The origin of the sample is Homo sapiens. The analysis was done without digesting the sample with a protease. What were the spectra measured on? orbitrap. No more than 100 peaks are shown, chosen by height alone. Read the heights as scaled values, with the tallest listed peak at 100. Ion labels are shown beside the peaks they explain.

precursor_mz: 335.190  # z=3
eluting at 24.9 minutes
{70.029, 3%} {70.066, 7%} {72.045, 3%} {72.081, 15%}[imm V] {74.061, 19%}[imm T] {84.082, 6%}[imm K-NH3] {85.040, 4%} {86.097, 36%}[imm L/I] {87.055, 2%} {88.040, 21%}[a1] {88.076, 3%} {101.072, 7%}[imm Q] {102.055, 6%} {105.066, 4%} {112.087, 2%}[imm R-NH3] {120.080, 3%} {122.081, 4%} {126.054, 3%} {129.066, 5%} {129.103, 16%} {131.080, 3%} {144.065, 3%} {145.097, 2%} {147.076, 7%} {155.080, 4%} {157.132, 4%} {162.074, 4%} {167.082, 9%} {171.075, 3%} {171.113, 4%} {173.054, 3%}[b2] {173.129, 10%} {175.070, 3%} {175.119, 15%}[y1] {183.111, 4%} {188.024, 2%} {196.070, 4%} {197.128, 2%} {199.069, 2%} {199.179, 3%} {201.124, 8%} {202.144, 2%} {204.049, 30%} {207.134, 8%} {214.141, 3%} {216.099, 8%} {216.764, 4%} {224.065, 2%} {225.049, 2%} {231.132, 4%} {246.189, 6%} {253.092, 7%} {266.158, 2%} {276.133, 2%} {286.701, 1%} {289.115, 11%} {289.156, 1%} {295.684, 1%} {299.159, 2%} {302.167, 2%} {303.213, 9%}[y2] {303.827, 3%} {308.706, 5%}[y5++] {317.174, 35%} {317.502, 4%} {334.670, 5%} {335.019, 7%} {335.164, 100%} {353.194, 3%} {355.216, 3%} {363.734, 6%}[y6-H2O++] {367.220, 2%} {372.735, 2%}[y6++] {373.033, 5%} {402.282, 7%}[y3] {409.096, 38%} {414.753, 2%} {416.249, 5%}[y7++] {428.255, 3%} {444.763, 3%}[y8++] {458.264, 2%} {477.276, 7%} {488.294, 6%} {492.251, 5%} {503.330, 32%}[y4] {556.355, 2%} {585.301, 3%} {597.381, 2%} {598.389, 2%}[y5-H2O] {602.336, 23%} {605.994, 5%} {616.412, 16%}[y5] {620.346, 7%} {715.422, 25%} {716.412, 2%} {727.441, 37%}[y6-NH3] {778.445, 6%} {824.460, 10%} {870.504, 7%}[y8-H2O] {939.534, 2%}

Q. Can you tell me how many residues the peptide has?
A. Length: 9 residues.

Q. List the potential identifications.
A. DGSQLTVKR
How sure: confident, 99%

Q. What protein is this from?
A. Lysine-specific demethylase 4B (KDM4B, O94953), residues 1012 to 1020.

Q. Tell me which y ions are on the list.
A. y1, y2, y3, y4, y5, y6, y7 and y8.